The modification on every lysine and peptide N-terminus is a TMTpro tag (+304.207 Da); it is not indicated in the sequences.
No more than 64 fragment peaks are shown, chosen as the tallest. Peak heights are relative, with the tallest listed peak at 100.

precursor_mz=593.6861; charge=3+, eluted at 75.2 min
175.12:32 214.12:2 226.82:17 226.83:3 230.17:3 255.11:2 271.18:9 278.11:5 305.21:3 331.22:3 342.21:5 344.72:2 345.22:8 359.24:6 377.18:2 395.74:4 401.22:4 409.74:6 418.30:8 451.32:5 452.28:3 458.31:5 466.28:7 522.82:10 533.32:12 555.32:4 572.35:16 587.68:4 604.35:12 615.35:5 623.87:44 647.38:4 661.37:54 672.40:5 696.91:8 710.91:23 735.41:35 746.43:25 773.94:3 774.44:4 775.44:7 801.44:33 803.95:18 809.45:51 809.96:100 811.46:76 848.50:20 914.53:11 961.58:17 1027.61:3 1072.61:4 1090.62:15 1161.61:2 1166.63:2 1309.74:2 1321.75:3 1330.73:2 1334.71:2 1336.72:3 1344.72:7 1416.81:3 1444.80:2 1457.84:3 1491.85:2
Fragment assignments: 175.12 y1 | 359.24 y3 | 458.31 y4 | 572.35 y5 | 735.41 y6 | 848.50 y7 | 961.58 y8 | 1090.62 y9 | 623.87 y10^2+ | 418.30 b1 | 533.32 b2 | 345.22 b3^2+ | 409.74 b4^2+ | 466.28 b5^2+ | 522.82 b6^2+ | 604.35 b7^2+ | 1321.75 b8 | 661.37 b8^2+ | 710.91 b9^2+ | 1491.85 b10 | 746.43 b10^2+ | 271.18 y2-NH3 | 342.21 y3-NH3 | 555.32 y5-NH3 | 1072.61 y9-H2O | 615.35 y10-NH3^2+ | 1344.72 y11-NH3 | 672.40 b3-NH3 | 801.44 b4-NH3 | 401.22 b4-NH3^2+ | 914.53 b5-NH3 | 1027.61 b6-NH3 | 587.68 precursor-H2O^3+ | 214.12 internal NV | 278.11 internal YN | 377.18 internal YNV | 305.21 tag ion
Proposed sequence: LDRELLYNVAIR, 0.99
Modifications: only the fixed ones
Elemental formula: C74[13C]7H136N20[15N]2O22
Monoisotopic mass: 1778.0375 Da
Share of listed intensity explained: 58%
Taxon: Bdellovibrio bacteriovorus
Residues whose order the peaks leave open: none

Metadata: This one is from Bdellovibrio bacteriovorus HD100. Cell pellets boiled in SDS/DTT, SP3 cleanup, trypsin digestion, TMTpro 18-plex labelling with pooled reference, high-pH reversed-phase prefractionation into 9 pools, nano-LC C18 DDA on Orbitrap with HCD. Sample conditions: strain: HD100 and K-12 MG1655; material: cell pellet; genotype: wild type; medium: Ca/HEPES buffer. Enzyme: trypsin. The instrument used was Orbitrap Fusion Lumos.